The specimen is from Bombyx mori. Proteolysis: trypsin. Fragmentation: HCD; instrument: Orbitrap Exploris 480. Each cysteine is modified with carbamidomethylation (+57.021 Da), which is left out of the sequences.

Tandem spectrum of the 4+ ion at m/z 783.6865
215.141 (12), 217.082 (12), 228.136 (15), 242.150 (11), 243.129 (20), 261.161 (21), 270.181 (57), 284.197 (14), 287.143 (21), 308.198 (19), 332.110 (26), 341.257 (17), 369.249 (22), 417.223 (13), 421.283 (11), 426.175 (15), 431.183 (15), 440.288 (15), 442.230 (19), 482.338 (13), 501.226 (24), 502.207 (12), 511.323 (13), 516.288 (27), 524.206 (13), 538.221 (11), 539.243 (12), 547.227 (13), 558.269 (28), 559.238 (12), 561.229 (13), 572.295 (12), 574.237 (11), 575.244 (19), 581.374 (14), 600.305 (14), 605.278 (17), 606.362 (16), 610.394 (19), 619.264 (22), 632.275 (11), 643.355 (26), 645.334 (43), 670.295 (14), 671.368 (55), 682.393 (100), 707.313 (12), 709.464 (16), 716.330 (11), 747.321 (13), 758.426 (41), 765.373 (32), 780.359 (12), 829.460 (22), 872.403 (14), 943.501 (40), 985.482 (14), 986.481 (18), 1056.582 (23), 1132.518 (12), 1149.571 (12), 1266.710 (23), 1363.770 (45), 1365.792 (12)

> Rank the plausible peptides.
VVAVIGAVVDVQFEDNLPPILNALEVQNR
Probability correct: 99%

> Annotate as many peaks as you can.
{"228.136": "int GAV", "242.150": "int IGA", "270.181": "b3", "284.197": "int AVI", "308.198": "int LPP", "341.257": "a4", "369.249": "b4", "417.223": "y3", "421.283": "int LPPI", "442.230": "int VDVQ", "482.338": "b5", "516.288": "y4", "606.362": "int PPILNA", "610.394": "b7", "645.334": "y5", "682.393": "y12^2", "709.464": "b8", "758.426": "y6", "829.460": "y7", "943.501": "y8", "1056.582": "y9", "1266.710": "y11", "1363.770": "y12"}

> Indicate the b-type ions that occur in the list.
b3, b4, b5, b7 and b8.

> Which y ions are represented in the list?
y3, y4, y5, y6, y7, y8, y9, y11 and y12.

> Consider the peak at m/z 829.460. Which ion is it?
m/z 829.460: y7, the last 7 residues (ALEVQNR), charge 1+.